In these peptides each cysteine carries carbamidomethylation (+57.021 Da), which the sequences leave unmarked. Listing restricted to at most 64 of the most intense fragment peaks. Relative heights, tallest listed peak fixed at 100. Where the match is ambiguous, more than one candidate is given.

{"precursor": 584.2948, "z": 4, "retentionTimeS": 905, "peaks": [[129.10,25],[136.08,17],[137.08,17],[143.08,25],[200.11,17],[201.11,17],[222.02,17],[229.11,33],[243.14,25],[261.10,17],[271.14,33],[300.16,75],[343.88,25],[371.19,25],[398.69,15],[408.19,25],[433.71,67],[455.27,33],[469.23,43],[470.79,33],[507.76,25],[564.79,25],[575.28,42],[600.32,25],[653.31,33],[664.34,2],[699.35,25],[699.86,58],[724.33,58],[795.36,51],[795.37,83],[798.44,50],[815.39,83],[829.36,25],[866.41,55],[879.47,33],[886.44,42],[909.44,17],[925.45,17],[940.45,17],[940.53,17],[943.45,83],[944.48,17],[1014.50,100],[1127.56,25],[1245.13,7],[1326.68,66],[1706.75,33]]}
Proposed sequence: GATHGTAGAAAAAGAALAGAGAAGHTSSK [0.90]
Modified residues: none | Molecular formula: C95H156N34O35 | Explained intensity: 51% | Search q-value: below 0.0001 | Precursor neutral mass: 2333.150 Da | Order not fixed by the main ion series: G1-G8, G14-A16, G21-K29
Interpreted peaks: 1014.50: y12; 795.37: b10; 815.39: y9; 943.45: y11; 433.71: b11^2; 1326.68: y16; 724.33: b9; 866.41: b11; 469.23: b12^2; 886.44: y10; 271.14: y5-18^2; 653.31: b8; 143.08: internal AA; 507.76: y12^2; 699.35: y17^2; 1127.56: y13; 925.45: y11-18

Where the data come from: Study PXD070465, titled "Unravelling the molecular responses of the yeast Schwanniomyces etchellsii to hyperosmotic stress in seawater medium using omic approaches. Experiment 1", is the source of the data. Cells lysed, protein cleaned on 1D SDS-PAGE gel, trypsin digestion; nanoLC C18, 45 min gradient, TripleTOF 6600plus in SWATH mode, spectral library from gel slices. Conditions of this sample: organism: Schwanniomyces etchellsii; strain: CECT 11406; material: yeast cells. Digestion protease: trypsin. Acquired on TripleTOF 6600+.